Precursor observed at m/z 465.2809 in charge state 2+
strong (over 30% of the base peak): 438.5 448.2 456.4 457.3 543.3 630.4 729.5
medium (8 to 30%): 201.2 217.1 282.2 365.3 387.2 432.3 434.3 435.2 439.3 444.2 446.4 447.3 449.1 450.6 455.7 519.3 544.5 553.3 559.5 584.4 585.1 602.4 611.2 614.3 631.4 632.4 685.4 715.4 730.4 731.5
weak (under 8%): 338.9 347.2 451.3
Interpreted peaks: 543.3 y5, 630.4 y6 +S, 729.5 y7 +V, 365.3 y7++, 201.2 b2 +LS, 387.2 b4 +VS, 282.2 b3-H2O, 553.3 b6-H2O, 544.5 y5 13C, 631.4 y6 13C, 730.4 y7 13C
Proposed sequence: LSVSSPIAR
Confidence: 99%
Precursor error: +14.0 ppm; Backbone bonds with an ion: 3 of 8; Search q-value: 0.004; Residues whose order the peaks leave open: L1-S2, S5-R9

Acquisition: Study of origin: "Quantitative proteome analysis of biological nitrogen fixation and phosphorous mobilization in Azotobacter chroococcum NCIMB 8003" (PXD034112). Sample conditions: organism: Azotobacter chroococcum; strain: NCIMB 8003; material: cells. Protein digestion was performed with trypsin. MS/MS on Orbitrap Fusion, fragmentation by CID. Fragment m/z values are accurate only to about 0.5.